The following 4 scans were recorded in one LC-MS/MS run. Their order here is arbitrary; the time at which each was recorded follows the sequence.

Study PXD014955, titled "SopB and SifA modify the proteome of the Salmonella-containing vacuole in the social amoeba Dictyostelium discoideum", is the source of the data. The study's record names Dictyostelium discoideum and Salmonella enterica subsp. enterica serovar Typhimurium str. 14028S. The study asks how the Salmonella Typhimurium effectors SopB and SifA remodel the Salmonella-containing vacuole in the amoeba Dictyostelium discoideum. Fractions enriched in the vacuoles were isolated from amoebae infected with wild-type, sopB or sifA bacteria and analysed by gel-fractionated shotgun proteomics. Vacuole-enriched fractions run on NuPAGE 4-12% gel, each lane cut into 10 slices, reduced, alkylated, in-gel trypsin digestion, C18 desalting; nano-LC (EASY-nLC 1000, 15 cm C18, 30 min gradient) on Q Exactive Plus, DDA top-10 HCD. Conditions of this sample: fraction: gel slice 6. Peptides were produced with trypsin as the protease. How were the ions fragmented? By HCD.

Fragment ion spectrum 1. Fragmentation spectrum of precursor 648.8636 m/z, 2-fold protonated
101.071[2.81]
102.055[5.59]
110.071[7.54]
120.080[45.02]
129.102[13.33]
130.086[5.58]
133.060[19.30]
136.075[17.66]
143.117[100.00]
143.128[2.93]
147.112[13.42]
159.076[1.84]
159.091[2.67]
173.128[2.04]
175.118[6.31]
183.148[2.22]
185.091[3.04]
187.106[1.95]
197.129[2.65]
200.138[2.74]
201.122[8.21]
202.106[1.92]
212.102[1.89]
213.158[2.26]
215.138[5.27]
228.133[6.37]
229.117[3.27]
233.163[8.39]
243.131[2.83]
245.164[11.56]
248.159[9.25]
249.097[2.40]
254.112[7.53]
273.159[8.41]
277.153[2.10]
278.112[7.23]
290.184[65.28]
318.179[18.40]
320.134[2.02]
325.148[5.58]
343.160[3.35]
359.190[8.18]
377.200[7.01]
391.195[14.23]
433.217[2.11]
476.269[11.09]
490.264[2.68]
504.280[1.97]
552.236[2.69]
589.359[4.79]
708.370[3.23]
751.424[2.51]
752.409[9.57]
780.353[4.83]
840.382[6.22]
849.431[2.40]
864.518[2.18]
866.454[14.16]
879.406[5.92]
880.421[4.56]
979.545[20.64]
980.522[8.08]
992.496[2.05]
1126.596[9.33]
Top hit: (+57.02)-LFINYLVETK
Probability correct: 0.85
Explained peaks: 147.11 (y1) | 248.16 (y2) | 377.20 (y3) | 476.27 (y4) | 589.36 (y5) | 752.41 (y6) | 866.45 (y7) | 979.55 (y8) | 490.26 (y8++) | 1126.60 (y9) | 318.18 (b2) | 708.37 (b5) | 129.10 (y1-H2O) | 130.09 (y1-NH3) | 359.19 (y3-H2O) | 849.43 (y7-NH3) | 143.12 (a1) | 290.18 (a2) | 200.14 (int. IN-CO) | 201.12 (int. VE-CO) | 213.16 (int. LV) | 228.13 (int. IN) | 229.12 (int. VE) | 277.15 (int. YL) | 278.11 (int. NY) | 391.20 (int. INY) | 504.28 (int. INYL) | 102.06 (Imm-E) | 120.08 (Imm-F) | 136.08 (Imm-Y)
Recorded at 18.0 min

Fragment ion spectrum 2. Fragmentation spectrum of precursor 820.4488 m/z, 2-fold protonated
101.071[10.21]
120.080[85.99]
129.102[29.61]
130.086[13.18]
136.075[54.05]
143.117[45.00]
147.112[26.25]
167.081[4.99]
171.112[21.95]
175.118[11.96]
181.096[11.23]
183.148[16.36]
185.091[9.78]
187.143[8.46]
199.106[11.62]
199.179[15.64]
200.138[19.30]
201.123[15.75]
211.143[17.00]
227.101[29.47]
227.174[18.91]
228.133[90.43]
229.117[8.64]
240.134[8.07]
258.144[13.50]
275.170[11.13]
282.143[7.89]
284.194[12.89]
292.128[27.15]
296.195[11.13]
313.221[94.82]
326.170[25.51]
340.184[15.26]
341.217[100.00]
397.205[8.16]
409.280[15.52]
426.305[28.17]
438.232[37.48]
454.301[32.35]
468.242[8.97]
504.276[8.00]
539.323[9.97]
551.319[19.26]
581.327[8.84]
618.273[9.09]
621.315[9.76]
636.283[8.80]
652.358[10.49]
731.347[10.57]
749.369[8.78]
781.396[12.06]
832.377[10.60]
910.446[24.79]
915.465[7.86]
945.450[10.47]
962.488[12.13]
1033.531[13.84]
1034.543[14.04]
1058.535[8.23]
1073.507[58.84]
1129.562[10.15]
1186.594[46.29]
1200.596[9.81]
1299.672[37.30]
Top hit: IGGIILYEETLYQK
Probability correct: 0.99
Explained peaks: 147.11 (y1) | 275.17 (y2) | 438.23 (y3) | 551.32 (y4) | 652.36 (y5) | 910.45 (y7) | 1073.51 (y8) | 1186.59 (y9) | 1299.67 (y10) | 171.11 (b2) | 228.13 (b3) | 341.22 (b4) | 454.30 (b5) | 129.10 (y1-H2O) | 130.09 (y1-NH3) | 258.14 (y2-NH3) | 143.12 (a2) | 200.14 (a3) | 313.22 (a4) | 426.31 (a5) | 199.18 (int. II-CO) | 227.17 (int. II) | 284.19 (int. GII) | 292.13 (int. YQ) | 101.07 (Imm-Q) | 136.08 (Imm-Y)
Recorded at 18.1 min

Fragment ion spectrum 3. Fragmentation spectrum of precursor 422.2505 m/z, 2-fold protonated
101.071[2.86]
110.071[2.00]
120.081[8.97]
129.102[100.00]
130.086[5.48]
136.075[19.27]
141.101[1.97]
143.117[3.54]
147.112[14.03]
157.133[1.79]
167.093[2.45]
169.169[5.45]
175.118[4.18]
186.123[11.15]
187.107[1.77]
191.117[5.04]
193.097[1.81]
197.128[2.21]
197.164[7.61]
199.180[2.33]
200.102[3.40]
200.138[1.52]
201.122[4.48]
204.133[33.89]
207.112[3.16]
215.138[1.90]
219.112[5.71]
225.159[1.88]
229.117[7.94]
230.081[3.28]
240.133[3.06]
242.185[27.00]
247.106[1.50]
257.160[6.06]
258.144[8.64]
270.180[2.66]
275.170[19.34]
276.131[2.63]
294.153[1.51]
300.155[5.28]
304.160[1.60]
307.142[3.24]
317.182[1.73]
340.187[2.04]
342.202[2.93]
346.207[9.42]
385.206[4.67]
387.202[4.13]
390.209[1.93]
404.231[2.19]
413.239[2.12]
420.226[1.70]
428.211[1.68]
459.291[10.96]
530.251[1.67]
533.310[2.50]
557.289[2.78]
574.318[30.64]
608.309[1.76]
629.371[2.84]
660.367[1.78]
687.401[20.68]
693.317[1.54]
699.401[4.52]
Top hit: (+57.02)-VLDLAQK
Probability correct: 0.90
Explained peaks: 147.11 (y1) | 275.17 (y2) | 346.21 (y3) | 459.29 (y4) | 574.32 (y5) | 687.40 (y6) | 270.18 (b2) | 385.21 (b3) | 130.09 (y1-NH3) | 257.16 (y2-H2O) | 258.14 (y2-NH3) | 557.29 (y5-NH3) | 129.10 (a1) | 242.19 (a2) | 413.24 (precursor-H2O++) | 200.10 (int. AQ) | 201.12 (int. LD-CO) | 229.12 (int. LD) | 300.16 (int. DLA) | 342.20 (int. LDL) | 428.21 (int. DLAQ) | 101.07 (Imm-Q)
Recorded at 8.9 min

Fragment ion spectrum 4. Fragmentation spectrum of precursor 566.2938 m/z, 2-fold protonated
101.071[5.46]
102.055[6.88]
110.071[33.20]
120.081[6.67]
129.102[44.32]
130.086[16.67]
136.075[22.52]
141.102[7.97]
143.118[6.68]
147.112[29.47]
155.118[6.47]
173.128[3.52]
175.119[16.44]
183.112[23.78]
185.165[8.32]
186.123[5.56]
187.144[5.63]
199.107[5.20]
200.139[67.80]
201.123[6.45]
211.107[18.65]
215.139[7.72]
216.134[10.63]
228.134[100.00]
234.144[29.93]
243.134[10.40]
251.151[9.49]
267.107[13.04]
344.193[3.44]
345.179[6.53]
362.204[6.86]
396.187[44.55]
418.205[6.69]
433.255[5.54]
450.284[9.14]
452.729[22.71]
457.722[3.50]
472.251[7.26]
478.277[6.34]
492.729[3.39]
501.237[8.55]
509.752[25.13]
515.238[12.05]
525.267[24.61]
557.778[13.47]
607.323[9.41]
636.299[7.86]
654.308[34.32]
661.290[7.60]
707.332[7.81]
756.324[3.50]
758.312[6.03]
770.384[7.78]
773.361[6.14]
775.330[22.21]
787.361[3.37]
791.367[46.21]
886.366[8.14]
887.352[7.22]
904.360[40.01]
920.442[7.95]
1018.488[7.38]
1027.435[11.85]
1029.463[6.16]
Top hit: LNLHEYQSK
Probability correct: 0.99
Explained peaks: 147.11 (y1) | 234.14 (y2) | 362.20 (y3) | 525.27 (y4) | 654.31 (y5) | 791.37 (y6) | 396.19 (y6++) | 452.73 (y7++) | 1018.49 (y8) | 509.75 (y8++) | 228.13 (b2) | 478.28 (b4) | 607.32 (b5) | 770.38 (b6) | 129.10 (y1-H2O) | 130.09 (y1-NH3) | 216.13 (y2-H2O) | 344.19 (y3-H2O) | 345.18 (y3-NH3) | 636.30 (y5-H2O) | 773.36 (y6-H2O) | 501.24 (y8-NH3++) | 211.11 (b2-NH3) | 200.14 (a2) | 450.28 (a4) | 557.78 (precursor-NH3++) | 251.15 (int. LH) | 267.11 (int. HE) | 101.07 (Imm-Q) | 102.06 (Imm-E) | 110.07 (Imm-H) | 136.08 (Imm-Y)
Recorded at 7.7 min